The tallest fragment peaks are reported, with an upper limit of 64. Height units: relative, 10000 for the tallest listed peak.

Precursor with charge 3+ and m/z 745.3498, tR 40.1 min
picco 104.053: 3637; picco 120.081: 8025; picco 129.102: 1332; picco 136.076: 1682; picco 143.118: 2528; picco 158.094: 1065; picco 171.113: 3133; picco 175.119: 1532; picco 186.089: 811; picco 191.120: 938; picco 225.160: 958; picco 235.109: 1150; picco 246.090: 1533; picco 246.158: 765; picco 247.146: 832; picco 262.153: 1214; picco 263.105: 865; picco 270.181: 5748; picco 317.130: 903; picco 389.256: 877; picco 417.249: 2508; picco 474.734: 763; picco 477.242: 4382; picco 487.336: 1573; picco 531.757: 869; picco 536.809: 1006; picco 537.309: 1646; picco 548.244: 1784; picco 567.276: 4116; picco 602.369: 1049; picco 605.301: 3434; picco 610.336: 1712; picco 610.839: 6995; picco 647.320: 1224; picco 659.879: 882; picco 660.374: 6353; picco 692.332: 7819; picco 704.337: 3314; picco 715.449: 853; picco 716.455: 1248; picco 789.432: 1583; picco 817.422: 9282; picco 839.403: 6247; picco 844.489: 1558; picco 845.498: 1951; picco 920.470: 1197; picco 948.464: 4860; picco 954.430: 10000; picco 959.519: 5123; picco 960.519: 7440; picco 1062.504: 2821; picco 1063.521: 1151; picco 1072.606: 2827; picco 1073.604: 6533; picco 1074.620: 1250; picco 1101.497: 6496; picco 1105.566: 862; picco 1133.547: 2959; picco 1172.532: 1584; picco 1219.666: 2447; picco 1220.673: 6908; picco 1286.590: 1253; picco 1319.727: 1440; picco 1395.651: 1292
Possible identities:
1. ERFDVGLMNAFDFSQSQSR | 99%
Modifications: none
Calculated mass: 2233.0222 Da
Precursor error: +2.4 ppm
Bond coverage: 14 of 18
Protein: Outer membrane efflux protein (Celly_1894, F0RCM0)
Taxon: Cellulophaga lytica
Precursor neutral mass: 2233.028 Da
Order not fixed by the main ion series: E1-D4, S16-Q17
Annotated peaks: immonium M 104.053 | immonium F 120.081 | y1-17 158.094 | y1 175.119 | internal NA 186.089 | internal FS 235.109 | internal MN 246.090 | y2 262.153 | internal FD 263.105 | internal MNA 317.130 | b8^2 474.734 | y4 477.242 | b9^2 531.757 | b4 548.244 | b10^2 567.276 | y5 605.301 | b5 647.320 | y6 692.332 | b6 704.337 | a7 789.432 | b7 817.422 | y7 839.403 | a8 920.470 | b8 948.464 | y8 954.430 | b9 1062.504 | y9 1101.497 | b10 1133.547 | y10 1172.532 | y11 1286.590 | b12 1395.651
Further peaks fit a co-eluting peptide: GIVFIDEIDKIAR (2+, m/z 744.93): b2 171.113 | y2 246.158 | b3 270.181 | b4 417.249 | y4 487.336 | y6 715.449 | y7 844.489 | y8 959.519 | y9 1072.606 | y10 1219.666

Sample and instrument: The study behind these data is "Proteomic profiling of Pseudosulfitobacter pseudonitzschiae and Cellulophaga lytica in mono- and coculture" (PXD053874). Species listed for the study: Cellulophaga lytica and Pseudosulfitobacter pseudonitzschiae. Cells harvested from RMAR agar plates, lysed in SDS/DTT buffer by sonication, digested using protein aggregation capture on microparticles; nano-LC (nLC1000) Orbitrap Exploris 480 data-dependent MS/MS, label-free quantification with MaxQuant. Sample conditions: material: cells from agar colonies; medium: RMAR agar (1.2% agar). Protease: trypsin. Recorded with HCD fragmentation (instrument: Orbitrap Exploris 480).